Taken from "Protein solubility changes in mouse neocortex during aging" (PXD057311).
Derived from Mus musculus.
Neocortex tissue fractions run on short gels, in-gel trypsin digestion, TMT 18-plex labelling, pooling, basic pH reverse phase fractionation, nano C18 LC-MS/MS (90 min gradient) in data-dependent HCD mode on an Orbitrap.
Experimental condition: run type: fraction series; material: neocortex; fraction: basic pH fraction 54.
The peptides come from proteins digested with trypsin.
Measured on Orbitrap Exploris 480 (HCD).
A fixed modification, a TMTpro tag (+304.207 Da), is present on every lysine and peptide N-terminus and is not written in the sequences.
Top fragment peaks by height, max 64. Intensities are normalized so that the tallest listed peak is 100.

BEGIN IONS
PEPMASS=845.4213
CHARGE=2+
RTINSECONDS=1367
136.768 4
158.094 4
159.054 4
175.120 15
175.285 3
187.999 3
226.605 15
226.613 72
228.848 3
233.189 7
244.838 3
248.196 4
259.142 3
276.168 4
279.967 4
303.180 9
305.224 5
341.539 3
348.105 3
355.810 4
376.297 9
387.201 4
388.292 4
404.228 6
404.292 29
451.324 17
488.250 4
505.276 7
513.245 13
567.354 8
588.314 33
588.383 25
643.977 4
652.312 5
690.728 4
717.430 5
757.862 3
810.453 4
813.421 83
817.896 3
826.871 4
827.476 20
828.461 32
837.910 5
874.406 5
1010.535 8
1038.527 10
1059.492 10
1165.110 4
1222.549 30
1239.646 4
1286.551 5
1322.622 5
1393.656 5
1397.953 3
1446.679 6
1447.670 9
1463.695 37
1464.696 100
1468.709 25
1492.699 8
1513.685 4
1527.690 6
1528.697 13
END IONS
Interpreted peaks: 158.09 -> y1-NH3, 175.12 -> y1, 259.14 -> y2-NH3, 276.17 -> y2, 387.20 -> y3-NH3, 404.23 -> y3, 488.25 -> y4-NH3, 505.28 -> y4, 567.35 -> b2, 588.31 -> y5-CH4SO, 652.31 -> y5, 813.42 -> parent-CH4SO^2+, 874.41 -> y9-CH4SO, 1010.54 -> a8, 1038.53 -> b8, 1059.49 -> y11-CH4SO, 1222.55 -> y12-CH4SO, 1286.55 -> y12
Peptide: VYGQGGGDM[Oxidation]TQTR
Estimated confidence: strong
Modifications: oxidation on M9
Chemical formula: C63[13C]7H113N19[15N]2O25S
Error: +9.9 ppm
Cleavages seen: 7 of 12